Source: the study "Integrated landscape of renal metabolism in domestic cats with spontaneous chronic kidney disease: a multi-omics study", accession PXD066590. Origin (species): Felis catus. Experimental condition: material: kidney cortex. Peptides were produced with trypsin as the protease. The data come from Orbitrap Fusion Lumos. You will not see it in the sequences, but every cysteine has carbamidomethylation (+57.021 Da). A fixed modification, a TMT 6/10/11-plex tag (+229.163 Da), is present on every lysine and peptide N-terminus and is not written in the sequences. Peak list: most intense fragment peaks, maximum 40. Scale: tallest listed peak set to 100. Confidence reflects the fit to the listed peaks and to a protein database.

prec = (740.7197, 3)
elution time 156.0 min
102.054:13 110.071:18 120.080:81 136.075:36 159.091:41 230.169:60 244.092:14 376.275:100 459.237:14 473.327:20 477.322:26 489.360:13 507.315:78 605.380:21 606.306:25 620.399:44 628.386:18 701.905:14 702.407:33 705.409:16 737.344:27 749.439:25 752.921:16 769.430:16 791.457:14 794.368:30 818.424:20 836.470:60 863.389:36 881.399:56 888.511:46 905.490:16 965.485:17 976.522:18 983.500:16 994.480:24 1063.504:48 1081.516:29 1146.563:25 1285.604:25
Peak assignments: 102.05 E immonium | 120.08 F immonium | 230.17 whole tag | 376.28 y(1) | 459.24 b(2) | 507.32 y(2) | 606.31 b(3) | 620.40 y(3) | 737.34 b(4) | 749.44 y(4) | 794.37 b(5) | 836.47 y(5) | 863.39 b(6)-H2O | 881.40 b(6) | 994.48 b(7) | 1063.50 b(8)-H2O | 1081.52 b(8) | 1285.60 b(10)
Peptide call: NDFMGSLSFGVSELMK
Confidence in the match: high, 99%
Other possibilities: -
Precursor mass error: +0.0 ppm | Explained intensity: 62% | Cleavages seen: 13 of 15 | Protein match: Protein kinase C (PRKCA, A0ABI7X0T1) | Residues: 349-364